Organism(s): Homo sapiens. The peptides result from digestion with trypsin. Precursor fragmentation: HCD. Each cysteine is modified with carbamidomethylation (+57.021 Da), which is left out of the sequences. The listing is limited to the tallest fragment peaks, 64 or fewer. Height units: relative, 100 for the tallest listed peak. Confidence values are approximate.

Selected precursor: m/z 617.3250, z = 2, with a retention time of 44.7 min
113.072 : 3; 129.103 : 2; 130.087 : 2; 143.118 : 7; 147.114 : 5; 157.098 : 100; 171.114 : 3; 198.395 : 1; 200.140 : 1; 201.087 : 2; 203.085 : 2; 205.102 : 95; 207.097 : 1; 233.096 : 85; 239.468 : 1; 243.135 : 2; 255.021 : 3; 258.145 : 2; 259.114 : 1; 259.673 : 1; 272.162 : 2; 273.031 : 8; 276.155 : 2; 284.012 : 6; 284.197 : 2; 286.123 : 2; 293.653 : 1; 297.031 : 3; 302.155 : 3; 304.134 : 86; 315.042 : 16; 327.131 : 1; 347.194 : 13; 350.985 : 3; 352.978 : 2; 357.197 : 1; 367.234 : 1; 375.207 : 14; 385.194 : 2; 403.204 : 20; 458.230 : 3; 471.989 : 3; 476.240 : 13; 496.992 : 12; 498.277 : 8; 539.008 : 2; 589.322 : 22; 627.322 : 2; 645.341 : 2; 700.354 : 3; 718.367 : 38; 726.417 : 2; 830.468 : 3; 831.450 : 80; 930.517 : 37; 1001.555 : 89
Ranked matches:
#1 TMAVLQ(deam)IEAEK, very strong
Elemental formula: C53H92N12O19S | Precursor error: +2.6 ppm | Share of listed intensity explained: 78% | Cleavages seen: 9 of 10 | Source protein: NADH dehydrogenase [ubiquinone] 1 beta subcomplex subunit 5, mitochondrial (NDUFB5, O43674) | Residues the ladder does not order: T1-M2
Explained peaks:
113.072 : 3 "unknown"; 129.103 : 2 "y1-H2O"; 130.087 : 2 "y1-NH3"; 143.118 : 7 "int(AV-CO)"; 147.114 : 5 "y1"; 157.098 : 100 "unknown"; 171.114 : 3 "int(AV)"; 198.395 : 1 "unknown"; 200.140 : 1 "unknown"; 201.087 : 2 "int(EA)"; 203.085 : 2 "int(MA)"; 205.102 : 95 "a2"; 207.097 : 1 "unknown"; 233.096 : 85 "b2"; 239.468 : 1 "unknown"; 243.135 : 2 "int(LQ(deam))"; 255.021 : 3 "unknown"; 258.145 : 2 "y2-H2O"; 259.114 : 1 "unknown"; 259.673 : 1 "unknown"; 272.162 : 2 "unknown"; 273.031 : 8 "unknown"; 276.155 : 2 "y2"; 284.012 : 6 "unknown"; 284.197 : 2 "int(AVL)"; 286.123 : 2 "b3-H2O"; 293.653 : 1 "unknown"; 297.031 : 3 "unknown"; 302.155 : 3 "int(MAV)"; 304.134 : 86 "b3"; 315.042 : 16 "unknown"; 327.131 : 1 "unknown"; 347.194 : 13 "y3"; 350.985 : 3 "unknown"; 352.978 : 2 "unknown"; 357.197 : 1 "unknown"; 367.234 : 1 "unknown"; 375.207 : 14 "a4"; 385.194 : 2 "b4-H2O"; 403.204 : 20 "b4"; 458.230 : 3 "y4-H2O"; 471.989 : 3 "unknown"; 476.240 : 13 "y4"; 496.992 : 12 "unknown"; 498.277 : 8 "b5-H2O"; 539.008 : 2 "unknown"; 589.322 : 22 "y5"; 627.322 : 2 "b6-H2O"; 645.341 : 2 "unknown"; 700.354 : 3 "y6-H2O"; 718.367 : 38 "y6"; 726.417 : 2 "unknown"; 830.468 : 3 "unknown"; 831.450 : 80 "y7"; 930.517 : 37 "y8"; 1001.555 : 89 "y9"